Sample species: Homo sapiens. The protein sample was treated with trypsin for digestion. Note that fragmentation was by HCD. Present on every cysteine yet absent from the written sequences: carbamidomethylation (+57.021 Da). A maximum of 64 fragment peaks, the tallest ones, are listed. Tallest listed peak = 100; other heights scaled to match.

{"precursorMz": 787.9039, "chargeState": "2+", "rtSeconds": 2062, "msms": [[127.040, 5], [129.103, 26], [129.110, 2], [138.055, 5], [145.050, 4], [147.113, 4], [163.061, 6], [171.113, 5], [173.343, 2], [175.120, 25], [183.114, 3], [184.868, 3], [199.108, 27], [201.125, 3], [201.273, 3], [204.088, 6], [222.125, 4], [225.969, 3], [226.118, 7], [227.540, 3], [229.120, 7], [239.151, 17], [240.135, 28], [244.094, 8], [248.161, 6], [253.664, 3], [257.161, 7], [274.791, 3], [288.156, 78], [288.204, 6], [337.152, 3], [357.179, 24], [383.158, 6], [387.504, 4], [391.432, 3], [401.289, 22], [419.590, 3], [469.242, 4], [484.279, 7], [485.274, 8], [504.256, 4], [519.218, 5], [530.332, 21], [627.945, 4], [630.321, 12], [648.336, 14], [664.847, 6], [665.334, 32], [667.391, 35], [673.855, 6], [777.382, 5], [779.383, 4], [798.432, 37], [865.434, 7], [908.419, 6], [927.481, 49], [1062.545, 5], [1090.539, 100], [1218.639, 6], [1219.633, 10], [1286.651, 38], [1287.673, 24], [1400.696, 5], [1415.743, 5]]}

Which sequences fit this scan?
- LDQKYEMHELLR (almost certain)

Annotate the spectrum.
175.12 y1; 288.20 y2; 401.29 y3; 530.33 y4; 667.39 y5; 798.43 y6; 927.48 y7; 1090.54 y8; 1218.64 y9; 673.86 y10 2+; 229.12 b2; 357.18 b3; 485.27 b4; 648.34 b5; 777.38 b6; 908.42 b7; 1400.70 b11; 664.85 y10-H2O 2+; 665.33 y10-NH3 2+; 630.32 b5-H2O; 201.13 a2; 244.09 int. DQ; 257.16 int. QK

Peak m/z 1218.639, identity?
m/z 1218.639 is identified as y9, representing the last 9 residues (KYEMHELLR), charge 1+.

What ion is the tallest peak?
That peak, m/z 1090.539, is y8: the last 8 residues (YEMHELLR), charge 1+.